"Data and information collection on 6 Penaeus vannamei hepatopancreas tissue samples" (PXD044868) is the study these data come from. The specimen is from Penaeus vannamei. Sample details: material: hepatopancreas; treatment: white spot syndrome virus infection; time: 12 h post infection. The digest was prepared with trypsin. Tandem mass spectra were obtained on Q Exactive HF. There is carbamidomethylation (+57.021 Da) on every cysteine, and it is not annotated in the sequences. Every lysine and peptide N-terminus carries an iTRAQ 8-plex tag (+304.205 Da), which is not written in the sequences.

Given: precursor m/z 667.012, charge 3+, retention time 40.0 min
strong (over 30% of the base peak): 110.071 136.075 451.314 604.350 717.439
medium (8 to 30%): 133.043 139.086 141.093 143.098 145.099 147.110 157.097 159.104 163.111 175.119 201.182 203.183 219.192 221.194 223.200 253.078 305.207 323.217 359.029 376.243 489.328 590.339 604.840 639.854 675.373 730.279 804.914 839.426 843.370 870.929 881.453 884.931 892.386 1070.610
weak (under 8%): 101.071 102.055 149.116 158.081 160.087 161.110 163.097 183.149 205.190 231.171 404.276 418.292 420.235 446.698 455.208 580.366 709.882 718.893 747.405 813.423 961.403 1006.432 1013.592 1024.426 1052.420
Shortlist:
1. AIDIPAQGHAASGDCIV | 0.99
Chemical formula: C78[13C]7H139N24[15N]O28S; Theoretical neutral mass: 1998.0147 Da; Share of listed intensity explained: 41%; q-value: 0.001; Peptide ends: one end was not made by the enzyme; Residues the ladder does not order: P5-Q7, H9-A10, I16-V17
Peaks accounted for:
101.071	imm. Q
110.071	imm. H
133.043	imm. C(cam)
231.171	y2
376.243	b1
489.328	b2
604.350	b3
639.854	b10++
675.373	b11++
709.882	b12-H2O++
717.439	b4
718.893	b12++
747.405	b13++
804.914	b14++
884.931	b15++
1013.592	b7
1070.610	b8